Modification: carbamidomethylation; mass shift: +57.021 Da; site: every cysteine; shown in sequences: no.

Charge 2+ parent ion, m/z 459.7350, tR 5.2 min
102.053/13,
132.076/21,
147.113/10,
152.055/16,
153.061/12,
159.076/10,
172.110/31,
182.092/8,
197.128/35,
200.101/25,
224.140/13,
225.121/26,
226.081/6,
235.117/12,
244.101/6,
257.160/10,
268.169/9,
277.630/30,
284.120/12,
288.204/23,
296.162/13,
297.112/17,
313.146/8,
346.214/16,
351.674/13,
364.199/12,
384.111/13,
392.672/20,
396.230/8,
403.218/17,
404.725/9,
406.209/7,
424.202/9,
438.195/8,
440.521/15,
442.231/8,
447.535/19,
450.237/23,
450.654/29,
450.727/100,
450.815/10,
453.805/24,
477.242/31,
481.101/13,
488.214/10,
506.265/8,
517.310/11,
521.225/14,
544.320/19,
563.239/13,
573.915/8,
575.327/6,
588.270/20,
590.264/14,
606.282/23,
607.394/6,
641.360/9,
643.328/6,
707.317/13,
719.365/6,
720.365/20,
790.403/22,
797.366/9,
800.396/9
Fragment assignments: 172.110 = a2; 182.092 = b2-H2O; 200.101 = b2; 296.162 = b3-NH3; 351.674 = y6-NH3²⁺; 442.231 = b4; 450.727 = precursor-H2O²⁺; 477.242 = y4; 588.270 = y5-H2O; 606.282 = y5; 719.365 = y6; 790.403 = y7
Likeliest peptide: QALENSTR (confidence 98%)
Modified residues: none; Molecular formula: C36H63N13O15; Theoretical neutral mass: 917.4567 Da; Error: -1.3 ppm; Explained intensity: 30%; Backbone bonds with an ion: 4 of 7; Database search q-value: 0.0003; Protein: Calmin (CLMN, Q96JQ2); Protein positions: 237-244; Protein's organism: Homo sapiens; Observed mass: 917.455 Da

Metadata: Sampled organism(s): Homo sapiens. Experimental condition: strain: HepaRG; material: differentiated HepaRG cells; genotype: vector control. Proteins were subjected to digestion with trypsin. Note that the instrument was 6550 iFunnel Q-TOF LC/MS.